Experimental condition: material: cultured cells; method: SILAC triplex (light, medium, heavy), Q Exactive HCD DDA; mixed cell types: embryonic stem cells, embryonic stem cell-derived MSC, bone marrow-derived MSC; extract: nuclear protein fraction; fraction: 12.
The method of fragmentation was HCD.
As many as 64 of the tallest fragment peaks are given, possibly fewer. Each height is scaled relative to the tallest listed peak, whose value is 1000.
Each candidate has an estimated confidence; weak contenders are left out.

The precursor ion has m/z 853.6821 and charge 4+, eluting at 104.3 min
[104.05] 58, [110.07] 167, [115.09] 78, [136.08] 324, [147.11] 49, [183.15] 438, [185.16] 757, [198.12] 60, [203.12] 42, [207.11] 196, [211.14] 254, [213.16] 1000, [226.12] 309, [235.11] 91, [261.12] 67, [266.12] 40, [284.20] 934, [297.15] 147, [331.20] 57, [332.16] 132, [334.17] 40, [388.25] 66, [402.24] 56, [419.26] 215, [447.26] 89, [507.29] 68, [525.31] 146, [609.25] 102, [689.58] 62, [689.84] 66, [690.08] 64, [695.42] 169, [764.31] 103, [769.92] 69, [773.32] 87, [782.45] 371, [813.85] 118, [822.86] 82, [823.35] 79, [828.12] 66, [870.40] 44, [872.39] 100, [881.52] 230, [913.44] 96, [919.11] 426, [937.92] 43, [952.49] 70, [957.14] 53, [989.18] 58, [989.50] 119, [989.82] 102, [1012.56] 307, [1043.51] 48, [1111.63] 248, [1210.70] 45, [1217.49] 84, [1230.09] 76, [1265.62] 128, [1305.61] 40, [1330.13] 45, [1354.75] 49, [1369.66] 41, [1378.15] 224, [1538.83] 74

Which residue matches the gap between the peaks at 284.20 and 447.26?
Delta = 163.06; match: tyrosine (Y) (residue mass 163.06).

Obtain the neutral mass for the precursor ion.
Taking the proton mass 1.00728 off the m/z and then multiplying by 4 gives 3410.699 Da.

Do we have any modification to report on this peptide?
No, none.

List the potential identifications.
LVAYPLPQASSSYMHGGNPSGSVVMVSGLHQLK, probability 99%

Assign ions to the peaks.
immonium M	104.05
immonium H	110.07
immonium Y	136.08
y1	147.11
int. PL-CO	183.15
a2	185.16
int. PQ-CO	198.12
int. AY-CO	207.11
int. PL	211.14
b2	213.16
int. PQ	226.12
int. AY	235.11
int. YP	261.12
int. HQ	266.12
b3	284.20
int. PQA	297.15
int. AYP	332.16
int. VAY	334.17
y3	388.25
a4	419.26
b4	447.26
int. PLPQA	507.29
y4	525.31
y6	695.42
y15^2	769.92
y7	782.45
y8	881.52
y27^3	919.11
y19^2	952.49
y9	1012.56
y30^3	1043.51
y10	1111.63
y11	1210.70
y24^2	1230.09
y25^2	1265.62
y13	1354.75
y27-NH3^2	1369.66
y27^2	1378.15
y15	1538.83

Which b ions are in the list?
b2, b3 and b4.

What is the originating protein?
Heterogeneous nuclear ribonucleoprotein L-like (HNRNPLL, Q8WVV9), residues 314 to 346.

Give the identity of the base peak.
m/z 213.16: b2, the first 2 residues (LV), charge 1+.